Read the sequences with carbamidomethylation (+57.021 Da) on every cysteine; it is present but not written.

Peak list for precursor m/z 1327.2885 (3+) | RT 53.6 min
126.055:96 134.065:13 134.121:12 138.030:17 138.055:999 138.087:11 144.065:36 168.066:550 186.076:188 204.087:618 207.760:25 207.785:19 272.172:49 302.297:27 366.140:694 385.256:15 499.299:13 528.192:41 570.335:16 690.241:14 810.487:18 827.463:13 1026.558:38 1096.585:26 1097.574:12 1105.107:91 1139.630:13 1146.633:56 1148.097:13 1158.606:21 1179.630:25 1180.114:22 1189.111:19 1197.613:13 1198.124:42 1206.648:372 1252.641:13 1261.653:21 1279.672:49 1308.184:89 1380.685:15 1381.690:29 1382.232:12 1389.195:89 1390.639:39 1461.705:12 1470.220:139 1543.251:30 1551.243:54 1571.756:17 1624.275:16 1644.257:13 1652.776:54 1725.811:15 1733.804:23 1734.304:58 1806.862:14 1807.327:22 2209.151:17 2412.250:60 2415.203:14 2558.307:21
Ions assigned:
- 272.172: y2
- 385.256: y3
- 499.299: y4
- 570.335: y5
- 810.487: b8
- 1026.558: b10
- 138.055: HexNAc fragment oxonium
- 144.065: HexNAc fragment oxonium
- 168.066: HexNAc-2H2O oxonium
- 186.076: HexNAc-H2O oxonium
- 204.087: HexNAc oxonium
- 366.140: HexHexNAc oxonium
- 528.192: Hex2HexNAc oxonium
- 1105.107: Y0++
- 1206.648: Y1++
- 1279.672: Y1+Fuc++
- 1308.184: Y2++
- 1389.195: Y3++
- 1470.220: Y4++
Call: LGLGNNKITDIEN(HexNAc4Hex5Fuc1)GSLANIPR isolated at M+2
Match confidence: very likely
Mods: an N-glycan of composition HexNAc4Hex5Fuc1 on N13 | Molecular formula: C162H273N33O81 | Calculated monoisotopic mass: 3976.8258 Da | Share of listed intensity explained: 79% | From protein: Asporin (ASPN, Q9BXN1) | Measured neutral mass: 3978.844 Da (M+2 peak)

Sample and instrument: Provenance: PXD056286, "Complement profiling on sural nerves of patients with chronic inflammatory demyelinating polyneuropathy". Sampled organism(s): Homo sapiens. The sample: material: sural nerve. Digested with trypsin. For these measurements the instrument was Q Exactive HF and fragmentation was done by HCD.